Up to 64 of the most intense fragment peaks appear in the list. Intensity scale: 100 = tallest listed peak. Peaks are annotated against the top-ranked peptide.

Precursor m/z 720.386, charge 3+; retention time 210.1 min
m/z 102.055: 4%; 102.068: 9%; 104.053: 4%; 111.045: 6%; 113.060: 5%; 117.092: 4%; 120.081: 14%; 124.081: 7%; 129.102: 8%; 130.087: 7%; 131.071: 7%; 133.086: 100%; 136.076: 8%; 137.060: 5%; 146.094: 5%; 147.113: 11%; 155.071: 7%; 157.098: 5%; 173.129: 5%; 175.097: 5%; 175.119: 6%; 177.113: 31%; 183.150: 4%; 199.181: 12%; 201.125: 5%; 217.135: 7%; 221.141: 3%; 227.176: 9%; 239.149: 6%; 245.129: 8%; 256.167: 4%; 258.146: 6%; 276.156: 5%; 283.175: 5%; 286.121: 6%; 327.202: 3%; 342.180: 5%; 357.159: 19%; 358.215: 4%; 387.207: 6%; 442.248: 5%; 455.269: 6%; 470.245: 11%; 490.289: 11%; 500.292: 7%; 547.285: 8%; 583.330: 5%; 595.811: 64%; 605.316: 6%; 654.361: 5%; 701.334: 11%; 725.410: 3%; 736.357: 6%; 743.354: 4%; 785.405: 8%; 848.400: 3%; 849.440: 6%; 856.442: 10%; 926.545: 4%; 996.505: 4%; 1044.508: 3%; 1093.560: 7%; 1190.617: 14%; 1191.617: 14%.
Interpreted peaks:
| m/z | ion |
|---|---|
| 102.055 | imm E |
| 104.053 | imm M |
| 120.081 | imm F |
| 129.102 | y(1)-H2O |
| 130.087 | y(1)-NH3 |
| 147.113 | y(1) |
| 199.181 | a(2) |
| 227.176 | b(2) |
| 258.146 | y(2)-H2O |
| 276.156 | y(2) |
| 286.121 | int PGM |
| 342.180 | int PPF |
| 357.159 | int APGM |
| 358.215 | b(3) |
| 387.207 | int LMAA |
| 455.269 | int IPPF |
| 470.245 | int PGMAI |
| 490.289 | y(4) |
| 500.292 | b(5) |
| 547.285 | y(9)^2+ |
| 595.811 | y(10)^2+ |
| 605.316 | y(5) |
| 654.361 | b(7) |
| 701.334 | int PPFIMN[Deamidated] |
| 736.357 | y(6) |
| 785.405 | b(8) |
| 849.440 | y(7) |
| 856.442 | b(9) |
| 996.505 | y(8) |
| 1093.560 | y(9) |
| 1190.617 | y(10) |
| 1191.617 | y(10) 13C |
Possible peptides:
1. ILMAAPGMAIPPFIMN[Deamidated]TLEK: very high
PTMs: deamidation on N16
Formula: C99H163N21O26S3
Matched intensity: 52%
Cleavages seen: 15 of 19
Taxon: Homo sapiens
Order not fixed by the main ion series: P6-G7, T17-L18

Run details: Source species: Homo sapiens. Experimental condition: method: Q Exactive, LC-MS/MS. Proteins were cut into peptides with trypsin. Ions fragmented via HCD.